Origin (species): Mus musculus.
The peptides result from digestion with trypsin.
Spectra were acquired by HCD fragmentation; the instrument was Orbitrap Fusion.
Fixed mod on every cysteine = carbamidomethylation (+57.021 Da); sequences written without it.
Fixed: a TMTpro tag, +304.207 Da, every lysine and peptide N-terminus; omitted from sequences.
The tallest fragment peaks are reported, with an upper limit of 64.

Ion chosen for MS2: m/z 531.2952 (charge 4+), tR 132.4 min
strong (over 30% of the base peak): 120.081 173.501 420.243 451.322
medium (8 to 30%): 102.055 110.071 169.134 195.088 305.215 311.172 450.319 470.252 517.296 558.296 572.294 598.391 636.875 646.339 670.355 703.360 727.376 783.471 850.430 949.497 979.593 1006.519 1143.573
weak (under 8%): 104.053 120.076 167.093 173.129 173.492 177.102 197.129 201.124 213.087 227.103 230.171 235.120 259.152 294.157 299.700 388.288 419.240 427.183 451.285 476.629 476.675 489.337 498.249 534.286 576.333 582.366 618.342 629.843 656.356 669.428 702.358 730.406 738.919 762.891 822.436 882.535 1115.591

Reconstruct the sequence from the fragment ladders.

Precursor m/z 531.2952, charge 4+, neutral mass 2121.152 Da.

From a start of water plus a proton (19.018), the y ions read from the C-terminal end:
y1 451.322: +432.304 = K(+304.21)
y2 598.391: +147.069 = F
y3 669.428: +71.037 = A
y4 783.471: +114.043 = N
y5 882.535: +99.064 = V
y6 979.593: +97.058 = P
Beyond the last y ion, up to the whole peptide (MH+): 1142.57 = a gap (residues unknown)

The b-ion series, read from the N-terminus, with a start of 1.007 (one proton):
b1 420.243: +419.236 = D with the terminal +304.21
b2 517.296: +97.053 = P
b3 646.339: +129.043 = E
b4 703.360: +57.021 = G
b5 850.430: +147.070 = F
b6 949.497: +99.067 = V
b7 1006.519: +57.022 = G
b8 1143.573: +137.054 = H

DPEGFVGHPVNAFK matches; calculated mass 2121.150 Da.

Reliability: 99%
Matched peaks: 102.06 imm. E, 110.07 imm. H, 120.08 imm. F, 167.09 GH-CO internal, 169.13 PV-CO internal, 195.09 GH internal, 197.13 PV internal, 227.10 PE internal, 235.12 HP internal, 294.16 VGH internal, 299.70 y2^2, 305.22 intact tag, 311.17 PVN internal, 420.24 b1, 451.32 y1, 517.30 b2, 572.29 b8^2, 598.39 y2, 618.34 a3, 636.88 y9^2, 646.34 b3, 669.43 y3, 670.36 b10^2, 703.36 b4, 727.38 b11^2, 730.41 y11-NH3^2, 738.92 y11^2, 762.89 b12^2, 783.47 y4, 822.44 a5, 850.43 b5, 882.54 y5, 949.50 b6, 979.59 y6, 1006.52 b7, 1115.59 a8, 1143.57 b8